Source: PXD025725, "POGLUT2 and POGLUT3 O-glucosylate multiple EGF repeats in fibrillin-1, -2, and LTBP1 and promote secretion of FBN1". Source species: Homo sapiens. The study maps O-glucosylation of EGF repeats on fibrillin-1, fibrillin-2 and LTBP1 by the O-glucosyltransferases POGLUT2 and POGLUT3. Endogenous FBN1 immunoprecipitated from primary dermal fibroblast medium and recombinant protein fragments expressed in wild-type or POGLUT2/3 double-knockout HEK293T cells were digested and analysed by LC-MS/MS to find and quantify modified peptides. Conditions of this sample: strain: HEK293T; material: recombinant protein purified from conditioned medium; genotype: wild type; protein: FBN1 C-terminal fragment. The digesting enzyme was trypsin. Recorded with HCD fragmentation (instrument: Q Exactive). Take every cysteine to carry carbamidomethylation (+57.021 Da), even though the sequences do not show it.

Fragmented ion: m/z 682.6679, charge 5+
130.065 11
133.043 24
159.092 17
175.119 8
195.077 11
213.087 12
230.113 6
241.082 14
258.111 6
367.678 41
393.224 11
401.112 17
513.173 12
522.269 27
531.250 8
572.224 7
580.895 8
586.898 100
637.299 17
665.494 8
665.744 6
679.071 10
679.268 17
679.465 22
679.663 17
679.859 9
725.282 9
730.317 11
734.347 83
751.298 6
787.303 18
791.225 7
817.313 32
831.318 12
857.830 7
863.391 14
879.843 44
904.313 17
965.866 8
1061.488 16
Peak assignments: {"734.347": "y6", "879.843": "y14(2+)", "367.678": "y6(2+)", "817.313": "b14-18(2+)", "522.269": "y4", "133.043": "immonium C(cam)", "679.465": "precursor-17(5+) isotope", "401.112": "b3-17", "159.092": "immonium W", "679.268": "precursor-17(5+)", "904.313": "b7-18", "679.663": "precursor-17(5+) 2nd isotope", "637.299": "y5", "1061.488": "y9", "241.082": "b2-17", "863.391": "y7", "213.087": "internal DP", "831.318": "y13(2+)", "393.224": "y3", "679.071": "precursor-18(5+)", "679.859": "precursor-17(5+) 3rd isotope", "531.250": "y9(2+)", "175.119": "y1", "965.866": "y16(2+)", "791.225": "b6-18", "258.111": "b2", "751.298": "y12(2+)", "230.113": "a2"}
Call: QECCCALKGEGWGDPCELCPTEPDEAFR plus a calcium ion in place of two protons (+37.947 Da), site not determined (about even)
Observed mass: 3408.303 Da